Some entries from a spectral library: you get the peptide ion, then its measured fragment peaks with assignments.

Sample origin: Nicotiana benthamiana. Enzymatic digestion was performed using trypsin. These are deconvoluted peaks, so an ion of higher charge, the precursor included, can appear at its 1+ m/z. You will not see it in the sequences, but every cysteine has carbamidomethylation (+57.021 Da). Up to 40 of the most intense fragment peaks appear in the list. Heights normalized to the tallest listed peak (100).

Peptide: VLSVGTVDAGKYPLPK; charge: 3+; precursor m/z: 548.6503
<p m="120.08" h="9"/>
<p m="129.10" h="15"/> y1-H2O
<p m="130.07" h="8"/>
<p m="130.09" h="3"/> y1-NH3
<p m="136.08" h="9"/> imm(Y)
<p m="147.11" h="10"/> y1
<p m="159.08" h="6"/> GT internal
<p m="159.11" h="30"/> SV-CO internal
<p m="169.09" h="3"/>
<p m="173.13" h="9"/> LS-CO internal
<p m="185.16" h="100"/> a2
<p m="187.11" h="14"/> SV internal
<p m="201.12" h="8"/> LS internal
<p m="213.16" h="33"/> b2
<p m="226.15" h="10"/> y2-H2O
<p m="240.13" h="5"/>
<p m="244.13" h="4"/> SVG internal
<p m="244.17" h="55"/> y2
<p m="282.18" h="11"/> b3-H2O
<p m="300.19" h="6"/> b3
<p m="327.17" h="9"/>
<p m="345.18" h="6"/> SVGT internal
<p m="373.17" h="3"/> GTVD internal
<p m="426.23" h="5"/>
<p m="454.30" h="18"/> y4
<p m="617.37" h="10"/> y5
<p m="745.39" h="3"/>
<p m="792.39" h="5"/>
<p m="802.48" h="18"/> y7
<p m="873.52" h="16"/> y8
<p m="895.47" h="4"/>
<p m="978.49" h="4"/>
<p m="988.55" h="32"/> y9
<p m="1002.53" h="8"/>
<p m="1087.62" h="14"/> y10
<p m="1188.62" h="10"/>
<p m="1245.68" h="36"/> y12
<p m="1344.75" h="5"/> y13
<p m="1431.78" h="20"/> y14
<p m="1544.87" h="4"/> y15
Probability: 99%

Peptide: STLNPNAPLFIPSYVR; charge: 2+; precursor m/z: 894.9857
<p m="130.07" h="13"/>
<p m="136.08" h="7"/> imm(Y)
<p m="141.10" h="6"/> AP-CO internal
<p m="147.11" h="6"/>
<p m="159.09" h="7"/>
<p m="161.09" h="4"/> a2
<p m="169.10" h="8"/> AP internal
<p m="170.06" h="4"/>
<p m="175.12" h="4"/> y1
<p m="189.09" h="9"/> b2
<p m="212.10" h="15"/> NP internal
<p m="228.13" h="10"/> LN internal
<p m="240.13" h="4"/>
<p m="283.14" h="18"/> PNA internal
<p m="284.16" h="17"/> b3-H2O
<p m="333.19" h="7"/>
<p m="371.19" h="4"/>
<p m="385.17" h="3"/>
<p m="397.18" h="4"/> NPNA internal
<p m="404.23" h="8"/>
<p m="416.21" h="7"/> b4
<p m="604.35" h="5"/>
<p m="610.28" h="5"/> b6-NH3
<p m="621.34" h="49"/> y5
<p m="681.32" h="6"/> b7-NH3
<p m="698.35" h="8"/> b7
<p m="734.42" h="14"/> y6
<p m="847.45" h="13"/>
<p m="881.49" h="12"/> y7
<p m="960.53" h="5"/>
<p m="994.57" h="4"/> y8
<p m="1031.57" h="4"/>
<p m="1091.63" h="100"/> y9
<p m="1162.66" h="19"/> y10
<p m="1189.64" h="5"/>
<p m="1276.71" h="7"/> y11
<p m="1333.69" h="6"/>
<p m="1373.76" h="58"/> y12
<p m="1487.80" h="4"/> y13
<p m="1717.86" h="4"/>
Probability: 99%

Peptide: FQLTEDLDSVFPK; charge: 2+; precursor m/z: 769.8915
<p m="101.07" h="5"/> imm(Q)
<p m="102.06" h="5"/> imm(E)
<p m="120.08" h="100"/> imm(F)
<p m="123.08" h="13"/>
<p m="128.11" h="5"/>
<p m="129.10" h="15"/> y1-H2O
<p m="130.07" h="17"/>
<p m="130.09" h="7"/> y1-NH3
<p m="132.04" h="7"/>
<p m="136.08" h="12"/>
<p m="147.11" h="15"/> y1
<p m="159.09" h="5"/>
<p m="159.11" h="12"/> SV-CO internal
<p m="165.10" h="45"/>
<p m="170.06" h="6"/>
<p m="175.12" h="5"/>
<p m="183.11" h="4"/>
<p m="187.11" h="11"/> SV internal
<p m="197.13" h="4"/> LT-H2O internal
<p m="201.12" h="6"/>
<p m="215.14" h="7"/> LT internal
<p m="242.08" h="5"/>
<p m="244.17" h="29"/> y2
<p m="259.11" h="23"/> b2-NH3
<p m="269.09" h="4"/>
<p m="276.13" h="98"/> b2
<p m="299.17" h="7"/>
<p m="331.18" h="6"/>
<p m="389.22" h="9"/> b3
<p m="391.23" h="23"/> y3
<p m="488.09" h="5"/>
<p m="577.33" h="10"/> y5
<p m="692.36" h="6"/> y6
<p m="784.42" h="6"/>
<p m="805.44" h="8"/> y7
<p m="920.47" h="11"/> y8
<p m="984.54" h="9"/>
<p m="1049.52" h="17"/> y9
<p m="1150.56" h="37"/> y10
<p m="1263.65" h="47"/> y11
Probability: 99%

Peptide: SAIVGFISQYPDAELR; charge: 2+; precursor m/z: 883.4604
<p m="110.07" h="6"/>
<p m="120.08" h="12"/> imm(F)
<p m="129.10" h="8"/>
<p m="130.07" h="6"/>
<p m="130.09" h="6"/>
<p m="136.08" h="8"/> imm(Y)
<p m="147.11" h="13"/>
<p m="159.08" h="8"/> b2
<p m="175.12" h="10"/> y1
<p m="199.18" h="11"/>
<p m="227.14" h="9"/>
<p m="272.16" h="55"/> b3
<p m="288.20" h="14"/> y2
<p m="304.17" h="10"/> VGF internal
<p m="315.17" h="6"/>
<p m="371.23" h="8"/> b4
<p m="389.25" h="7"/>
<p m="400.26" h="5"/> a5
<p m="410.24" h="11"/> b5-H2O
<p m="417.25" h="9"/> y3
<p m="428.25" h="10"/> b5
<p m="462.23" h="8"/>
<p m="476.25" h="10"/> FISQ internal
<p m="488.28" h="24"/> y4
<p m="547.32" h="9"/> a6
<p m="557.31" h="9"/> b6-H2O
<p m="575.32" h="23"/> b6
<p m="645.26" h="6"/>
<p m="700.36" h="56"/> y6
<p m="863.43" h="40"/> y7
<p m="961.50" h="23"/>
<p m="991.48" h="19"/> y8
<p m="1074.59" h="7"/>
<p m="1078.52" h="100"/> y9
<p m="1191.60" h="48"/> y10
<p m="1210.59" h="8"/>
<p m="1338.67" h="17"/> y11
<p m="1395.69" h="53"/> y12
<p m="1494.76" h="11"/> y13
<p m="1764.99" h="17"/>
Probability: 99%

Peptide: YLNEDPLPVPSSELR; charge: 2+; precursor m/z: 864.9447
<p m="120.08" h="2"/>
<p m="126.06" h="3"/>
<p m="129.10" h="3"/>
<p m="133.08" h="3"/>
<p m="136.08" h="23"/> imm(Y)
<p m="175.12" h="4"/> y1
<p m="183.15" h="4"/> PL-CO internal
<p m="187.14" h="5"/>
<p m="197.13" h="3"/> PV internal
<p m="211.14" h="4"/> PL internal
<p m="216.10" h="3"/> NE-CO internal
<p m="226.08" h="3"/> NE-H2O internal
<p m="228.13" h="3"/> LN internal
<p m="244.09" h="19"/> NE internal
<p m="249.16" h="21"/> a2
<p m="277.15" h="14"/> b2
<p m="288.20" h="6"/> y2
<p m="326.17" h="3"/> DPL internal
<p m="341.11" h="3"/> NED-H2O internal
<p m="342.09" h="3"/>
<p m="359.12" h="23"/> NED internal
<p m="374.21" h="3"/>
<p m="391.20" h="13"/> b3
<p m="456.17" h="3"/> NEDP internal
<p m="472.20" h="4"/> LNED internal
<p m="520.24" h="5"/> b4
<p m="569.26" h="3"/>
<p m="618.24" h="4"/> b5-NH3
<p m="635.27" h="14"/> b5
<p m="688.36" h="50"/> y6
<p m="732.32" h="2"/> b6
<p m="842.40" h="4"/>
<p m="845.40" h="9"/> b7
<p m="884.48" h="87"/> y8
<p m="997.57" h="6"/> y9
<p m="1041.52" h="4"/> b9
<p m="1094.62" h="100"/> y10
<p m="1209.65" h="14"/> y11
<p m="1338.69" h="5"/> y12
<p m="1452.73" h="5"/> y13
Probability: 99%